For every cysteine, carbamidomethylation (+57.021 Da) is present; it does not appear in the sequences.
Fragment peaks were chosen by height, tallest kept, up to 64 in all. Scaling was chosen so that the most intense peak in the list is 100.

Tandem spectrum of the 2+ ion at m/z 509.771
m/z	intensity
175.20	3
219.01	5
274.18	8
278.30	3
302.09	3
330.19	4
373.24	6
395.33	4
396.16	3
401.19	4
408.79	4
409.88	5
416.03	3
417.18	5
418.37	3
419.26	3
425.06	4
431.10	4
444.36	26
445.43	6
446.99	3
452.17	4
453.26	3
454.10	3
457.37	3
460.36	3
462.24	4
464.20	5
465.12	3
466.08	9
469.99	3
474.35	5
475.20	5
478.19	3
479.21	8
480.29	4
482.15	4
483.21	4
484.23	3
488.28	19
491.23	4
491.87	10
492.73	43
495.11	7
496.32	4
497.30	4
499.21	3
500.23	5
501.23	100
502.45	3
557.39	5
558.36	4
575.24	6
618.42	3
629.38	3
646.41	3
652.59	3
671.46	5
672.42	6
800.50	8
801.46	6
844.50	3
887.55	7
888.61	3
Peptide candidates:
- MSENLAVVR (prob. 0.99)
Molecular formula: C42H75N13O14S | Backbone bonds with an ion: 8 of 8 | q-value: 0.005 | Residues the ladder does not order: none
Peak identities:
175.20	3	y1
219.01	5	b2
274.18	8	y2
278.30	3	none
302.09	3	none
330.19	4	b3-H2O
373.24	6	y3
395.33	4	none
396.16	3	none
401.19	4	none
408.79	4	none
409.88	5	none
416.03	3	none
417.18	5	none
418.37	3	none
419.26	3	none
425.06	4	none
431.10	4	none
444.36	26	y4 or y8^2
445.43	6	none
446.99	3	none
452.17	4	none
453.26	3	none
454.10	3	none
457.37	3	none
460.36	3	none
462.24	4	b4
464.20	5	none
465.12	3	none
466.08	9	none
469.99	3	none
474.35	5	none
475.20	5	none
478.19	3	none
479.21	8	none
480.29	4	none
482.15	4	none
483.21	4	none
484.23	3	none
488.28	19	none
491.23	4	none
491.87	10	none
492.73	43	none
495.11	7	none
496.32	4	none
497.30	4	none
499.21	3	none
500.23	5	none
501.23	100	p-H2O^2
502.45	3	none
557.39	5	y5
558.36	4	none
575.24	6	b5
618.42	3	none
629.38	3	none
646.41	3	b6
652.59	3	none
671.46	5	y6
672.42	6	none
800.50	8	y7
801.46	6	none
844.50	3	b8
887.55	7	y8
888.61	3	y8+i

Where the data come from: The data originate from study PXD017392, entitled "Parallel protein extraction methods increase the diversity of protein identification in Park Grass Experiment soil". Cleavage enzyme: trypsin. For these measurements the instrument was LTQ Orbitrap. Fragment m/z values are accurate only to about 0.5.